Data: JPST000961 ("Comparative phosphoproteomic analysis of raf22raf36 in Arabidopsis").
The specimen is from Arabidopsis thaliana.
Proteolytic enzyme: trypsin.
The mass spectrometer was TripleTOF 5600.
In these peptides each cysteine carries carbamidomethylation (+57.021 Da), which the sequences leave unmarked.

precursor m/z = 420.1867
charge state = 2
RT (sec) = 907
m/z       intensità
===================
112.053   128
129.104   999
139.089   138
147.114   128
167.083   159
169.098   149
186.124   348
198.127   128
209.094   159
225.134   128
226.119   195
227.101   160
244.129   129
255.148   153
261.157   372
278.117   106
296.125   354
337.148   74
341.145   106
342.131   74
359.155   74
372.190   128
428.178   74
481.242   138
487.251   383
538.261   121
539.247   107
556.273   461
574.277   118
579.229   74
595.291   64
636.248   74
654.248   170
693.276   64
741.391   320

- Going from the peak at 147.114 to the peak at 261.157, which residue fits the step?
  A gap of 114.043 fits asparagine (N), residue mass 114.043.

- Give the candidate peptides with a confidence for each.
  GKS[Phospho]PENK (highly likely, 95%)

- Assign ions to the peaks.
  - y1-H2O, 129.10
- y1, 147.11
- b2-NH3, 169.10
- b2, 186.12
- int(PE-H2O), 209.09
- int(PE), 227.10
- y4^2, 244.13
- b3-H3PO4, 255.15
- y2, 261.16
- int(PEN), 341.15
- y3-H2O, 372.19
- b5-H3PO4, 481.24
- y4, 487.25
- y5-H3PO4, 556.27
- b5, 579.23
- b6-H3PO4, 595.29
- y5-H2O, 636.25
- y5, 654.25

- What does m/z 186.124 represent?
  The ion at m/z 186.124 is b2, corresponding to the first 2 residues (GK), charge 1+.

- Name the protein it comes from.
  SAP domain-containing protein (C24_LOCUS20727, A0A5S9Y107), residues 363 to 369 (shared; other genes: 3).